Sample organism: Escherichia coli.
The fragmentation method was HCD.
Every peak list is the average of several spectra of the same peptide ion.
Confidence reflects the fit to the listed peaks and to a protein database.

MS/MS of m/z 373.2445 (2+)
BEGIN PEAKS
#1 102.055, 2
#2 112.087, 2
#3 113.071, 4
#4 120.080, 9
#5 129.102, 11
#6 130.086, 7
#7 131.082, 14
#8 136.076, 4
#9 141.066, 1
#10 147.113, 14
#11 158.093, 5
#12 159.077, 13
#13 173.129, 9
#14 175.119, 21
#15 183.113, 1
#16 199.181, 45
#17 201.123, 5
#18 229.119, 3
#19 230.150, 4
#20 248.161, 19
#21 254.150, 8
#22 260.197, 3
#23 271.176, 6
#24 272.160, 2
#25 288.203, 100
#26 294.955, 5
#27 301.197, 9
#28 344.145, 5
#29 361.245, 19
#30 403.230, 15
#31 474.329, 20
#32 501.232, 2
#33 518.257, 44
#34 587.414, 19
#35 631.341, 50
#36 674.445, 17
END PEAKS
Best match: ASLILTK, probability 0.50; ASILLTK, probability 0.50
The sequence fits with Ile and with Leu.
Interpreted peaks for the leading candidate:
147.11,y1
248.16,y2
361.25,y3
474.33,y4
587.41,y5
674.45,y6
159.08,b2
272.16,b3
129.10,y1-18
130.09,y1-17
230.15,y2-18
141.07,b2-18
254.15,b3-18
131.08,a2